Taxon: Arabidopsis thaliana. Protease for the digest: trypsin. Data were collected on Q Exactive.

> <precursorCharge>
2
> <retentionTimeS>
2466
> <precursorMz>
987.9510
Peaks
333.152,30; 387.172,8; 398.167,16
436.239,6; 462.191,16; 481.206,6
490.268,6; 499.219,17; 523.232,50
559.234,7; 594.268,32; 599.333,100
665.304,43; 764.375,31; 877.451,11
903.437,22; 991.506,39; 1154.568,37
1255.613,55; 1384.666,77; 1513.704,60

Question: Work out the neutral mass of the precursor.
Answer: Applying (m/z − 1.00728) × 2 yields 1973.887 Da.

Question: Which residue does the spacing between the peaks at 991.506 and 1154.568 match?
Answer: Between the peaks lies a gap of 163.062, matching tyrosine (Y), for which the residue mass is 163.063.

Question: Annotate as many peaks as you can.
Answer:
| m/z | ion |
|---|---|
| 523.232 | y4 |
| 594.268 | y5 |
| 665.304 | y6 |
| 764.375 | y7 |
| 877.451 | y8 |
| 991.506 | y9 |
| 1154.568 | y10 |
| 1255.613 | y11 |
| 1384.666 | y12 |
| 1513.704 | y13 |
| 333.152 | b3 |
| 490.268 | internal YNIV |

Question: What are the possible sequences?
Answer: {"FGQEEETYNIVAAHGYF": "99%"}

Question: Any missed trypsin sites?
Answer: The peptide contains none.

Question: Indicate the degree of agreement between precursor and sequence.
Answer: The theoretical m/z is 987.9471, which gives an error of +4.0 ppm.

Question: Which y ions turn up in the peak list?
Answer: y4, y5, y6, y7, y8, y9, y10, y11, y12 and y13.

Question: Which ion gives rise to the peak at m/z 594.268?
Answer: The signal at m/z 594.268 corresponds to y5, namely the last 5 residues (AHGYF), charge 1+.